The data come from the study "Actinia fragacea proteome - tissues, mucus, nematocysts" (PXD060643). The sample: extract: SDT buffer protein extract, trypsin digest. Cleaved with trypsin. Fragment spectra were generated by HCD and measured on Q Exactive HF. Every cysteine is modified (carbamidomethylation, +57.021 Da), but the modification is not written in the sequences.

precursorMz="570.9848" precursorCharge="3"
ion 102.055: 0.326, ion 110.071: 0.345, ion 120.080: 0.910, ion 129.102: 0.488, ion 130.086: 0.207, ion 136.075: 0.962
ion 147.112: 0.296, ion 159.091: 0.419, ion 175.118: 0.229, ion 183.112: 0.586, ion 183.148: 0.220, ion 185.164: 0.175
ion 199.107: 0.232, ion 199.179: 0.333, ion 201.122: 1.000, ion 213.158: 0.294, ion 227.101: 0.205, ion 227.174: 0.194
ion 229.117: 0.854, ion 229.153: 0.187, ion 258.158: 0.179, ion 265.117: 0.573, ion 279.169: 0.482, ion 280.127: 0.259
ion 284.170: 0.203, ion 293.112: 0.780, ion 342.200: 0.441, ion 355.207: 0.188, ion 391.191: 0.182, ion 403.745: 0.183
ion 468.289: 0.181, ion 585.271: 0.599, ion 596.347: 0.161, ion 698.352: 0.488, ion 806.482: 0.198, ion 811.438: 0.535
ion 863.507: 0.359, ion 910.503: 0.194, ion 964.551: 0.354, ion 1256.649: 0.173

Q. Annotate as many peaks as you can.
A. 147.112 y1+ +K | 284.170 y2+ +H | 355.207 y3+ +A | 468.289 y4+ +I | 596.347 y5+ +Q | 806.482 y7+ +PI | 403.745 y7++ | 863.507 y8+ +G | 964.551 y9+ +T | 1256.649 y11+ +YE | 229.117 b2+ +ID | 342.200 b3+ +L | 129.102 y1-H2O+ | 130.086 y1-NH3+ | 201.122 a2+ | 199.179 internal LI-CO | 227.174 internal LI | 265.117 internal YE-CO | 293.112 internal YE | 102.055 immonium E | 110.071 immonium H | 136.075 immonium Y

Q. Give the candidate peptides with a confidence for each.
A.
1) IDLIYETGPIQIAHK (0.99)

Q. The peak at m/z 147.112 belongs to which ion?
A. Assignment for m/z 147.112: y1+, i.e. the last residue (K), charge 1+.

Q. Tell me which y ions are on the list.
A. y1, y2, y3, y4, y5, y7, y8, y9 and y11.

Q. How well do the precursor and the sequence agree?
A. With a calculated m/z of 570.9857, the error comes to -1.5 ppm.

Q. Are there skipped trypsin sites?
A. No missed sites.